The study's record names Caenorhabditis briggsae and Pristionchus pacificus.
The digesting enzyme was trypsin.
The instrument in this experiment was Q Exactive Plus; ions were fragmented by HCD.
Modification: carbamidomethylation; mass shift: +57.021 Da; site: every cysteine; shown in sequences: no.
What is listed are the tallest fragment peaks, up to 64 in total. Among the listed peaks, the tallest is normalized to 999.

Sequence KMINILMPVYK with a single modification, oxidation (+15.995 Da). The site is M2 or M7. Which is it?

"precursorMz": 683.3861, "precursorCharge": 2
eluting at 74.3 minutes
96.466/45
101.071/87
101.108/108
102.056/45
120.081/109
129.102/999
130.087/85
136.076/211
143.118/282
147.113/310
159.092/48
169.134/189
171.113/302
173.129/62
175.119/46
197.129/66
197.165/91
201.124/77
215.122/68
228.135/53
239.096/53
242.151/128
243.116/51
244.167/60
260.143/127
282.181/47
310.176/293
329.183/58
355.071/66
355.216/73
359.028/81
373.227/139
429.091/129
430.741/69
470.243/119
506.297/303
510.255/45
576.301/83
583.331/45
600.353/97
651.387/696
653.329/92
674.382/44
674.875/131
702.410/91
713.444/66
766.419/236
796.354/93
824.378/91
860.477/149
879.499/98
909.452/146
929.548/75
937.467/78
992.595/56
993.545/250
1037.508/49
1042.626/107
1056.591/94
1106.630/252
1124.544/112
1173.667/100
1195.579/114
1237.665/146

The site is M7: KMINILM[Oxidation]PVYK. The ions y(6) at 766.419, y(8) at 993.545 and y(9) at 1106.630 fit M7 and not M2.

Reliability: firm
Assigned peaks: y(1)-H2O 129.102, precursor-CH4SO(2+) 651.387, y(1) 147.113, y(4) 506.297, y(2) 310.176, y(9) 1106.630, y(8) 993.545, y(6) 766.419, immonium Y 136.076, PV-CO internal 169.134, b(7) 860.477, y(10) 1237.665, b(3) 373.227, precursor-NH3(2+) 674.875, b(2) 260.143, b(4)-NH3 470.243, a(1) 101.108, y(9)-CH4SO 1042.626, y(10)-CH4SO 1173.667, y(7) 879.499, b(5) 600.353, b(9) 1056.591, y(5) 653.329, y(1)-NH3 130.087, y(8)-CH4SO 929.548, b(3)-H2O 355.216, b(7)(2+) 430.741, b(6) 713.444, PV internal 197.129, b(9)-CH4SO 992.595, IN internal 228.135, b(2)-NH3 243.116, b(5)-NH3 583.331, precursor-H2O(2+) 674.382
Apparently also in the isolation window: AVASQLDCNFLK (2+), giving b(2) 171.113, b(3) 242.151, b(4) 329.183, y(7) 909.452, y(8) 1037.508, y(9) 1124.544, y(10) 1195.579